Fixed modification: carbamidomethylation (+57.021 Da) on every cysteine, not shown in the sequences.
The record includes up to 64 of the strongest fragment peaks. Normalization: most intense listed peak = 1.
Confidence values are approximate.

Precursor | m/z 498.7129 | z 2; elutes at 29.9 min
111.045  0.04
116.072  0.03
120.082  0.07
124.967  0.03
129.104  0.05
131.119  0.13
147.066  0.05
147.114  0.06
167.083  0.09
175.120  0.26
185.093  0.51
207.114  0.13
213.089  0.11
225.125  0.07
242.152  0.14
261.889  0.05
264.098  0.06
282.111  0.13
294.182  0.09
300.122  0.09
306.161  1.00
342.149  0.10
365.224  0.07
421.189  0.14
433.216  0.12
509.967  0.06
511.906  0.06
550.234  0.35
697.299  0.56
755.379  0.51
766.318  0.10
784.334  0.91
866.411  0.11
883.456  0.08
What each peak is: 175.120 y1 | 306.161 y2 | 421.189 y3 | 550.234 y4 | 697.299 y5 | 784.334 y6 | 213.089 b2 | 300.122 b3 | 766.318 y6-H2O | 282.111 b3-H2O | 185.093 a2 | 120.082 immonium F
Rank 1: DPSFEDMR (very high)
PTMs: none
Molecular formula: C41H61N11O16S
Error: +9.4 ppm
Intensity explained: 66%
Protein: Activin receptor type-1 (ACVR1, Q04771)
Taxon: Homo sapiens

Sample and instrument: Sample species: Homo sapiens. Fragmentation by HCD.